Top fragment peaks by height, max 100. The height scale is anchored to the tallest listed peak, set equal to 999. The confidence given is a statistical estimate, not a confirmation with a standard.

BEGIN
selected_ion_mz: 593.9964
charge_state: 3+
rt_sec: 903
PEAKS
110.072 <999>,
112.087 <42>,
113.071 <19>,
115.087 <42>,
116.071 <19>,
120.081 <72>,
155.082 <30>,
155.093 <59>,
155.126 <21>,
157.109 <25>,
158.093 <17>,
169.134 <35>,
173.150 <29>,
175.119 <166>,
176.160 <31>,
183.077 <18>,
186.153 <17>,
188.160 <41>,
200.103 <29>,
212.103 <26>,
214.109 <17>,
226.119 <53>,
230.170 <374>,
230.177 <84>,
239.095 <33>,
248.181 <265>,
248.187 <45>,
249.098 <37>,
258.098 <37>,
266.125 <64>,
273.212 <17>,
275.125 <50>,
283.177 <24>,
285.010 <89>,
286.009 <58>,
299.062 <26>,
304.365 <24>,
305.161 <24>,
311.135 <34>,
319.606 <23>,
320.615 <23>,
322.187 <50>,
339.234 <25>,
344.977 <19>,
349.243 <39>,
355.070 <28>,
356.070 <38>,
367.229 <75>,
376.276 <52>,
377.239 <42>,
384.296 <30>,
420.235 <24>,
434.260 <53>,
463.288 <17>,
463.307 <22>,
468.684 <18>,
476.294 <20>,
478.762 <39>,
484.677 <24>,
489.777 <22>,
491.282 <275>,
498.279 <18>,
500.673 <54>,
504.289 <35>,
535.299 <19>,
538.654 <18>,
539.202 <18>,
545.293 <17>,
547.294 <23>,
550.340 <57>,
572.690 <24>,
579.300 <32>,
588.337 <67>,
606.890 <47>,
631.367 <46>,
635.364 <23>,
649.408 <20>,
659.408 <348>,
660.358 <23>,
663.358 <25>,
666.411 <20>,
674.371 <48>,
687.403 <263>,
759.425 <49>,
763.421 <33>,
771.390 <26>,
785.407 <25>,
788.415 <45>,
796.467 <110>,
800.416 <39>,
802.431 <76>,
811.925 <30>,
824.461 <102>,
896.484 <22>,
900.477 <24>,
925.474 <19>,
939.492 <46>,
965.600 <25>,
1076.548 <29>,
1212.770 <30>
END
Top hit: [+229.1629]-FGGPVHHQAQR[+14.0157]FR, strong
Modified residues: a TMT 6/10/11-plex tag on the N-terminus and methylation on R11; Calculated mass: 1778.9644 Da; Explained intensity: 59%; Backbone bonds with an ion: 9 of 12; Source protein: ELAV-like protein 1 (ELAVL1, Q15717); Organism: Homo sapiens; Measured neutral mass: 1778.967 Da
Peaks accounted for:
mz,ion
110.072,imm H
230.170,intact tag
659.408,a_5
491.282,b_3
687.403,b_5
175.119,y_1
796.467,a_6
824.461,b_6
802.431,y_6-NH3
120.081,imm F
588.337,b_4
266.125,HQ internal
434.260,b_2
275.125,HH internal
322.187,y_2
674.371,y_5-NH3
939.492,y_7-NH3
377.239,b_1
112.087,imm R-NH3
478.762,y_7^2+
349.243,a_1
155.082,GP internal
200.103,QA internal
1076.548,y_8-NH3
212.103,GGP internal
157.109,y_1-H2O
305.161,y_2-NH3
547.294,y_8^2+
498.279,QAQR[+14.0157] internal
545.293,b_8^2+
158.093,y_1-NH3
463.288,a_3

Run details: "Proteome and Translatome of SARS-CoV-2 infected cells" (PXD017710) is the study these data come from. Material from Homo sapiens was analysed. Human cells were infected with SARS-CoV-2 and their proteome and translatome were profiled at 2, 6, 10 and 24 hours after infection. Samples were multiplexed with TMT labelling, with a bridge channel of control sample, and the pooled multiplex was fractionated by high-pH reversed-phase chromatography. Recorded for this sample: run type: fraction series; material: cells; fraction: 8. The proteins had been digested by trypsin. Acquired on Q Exactive HF with HCD.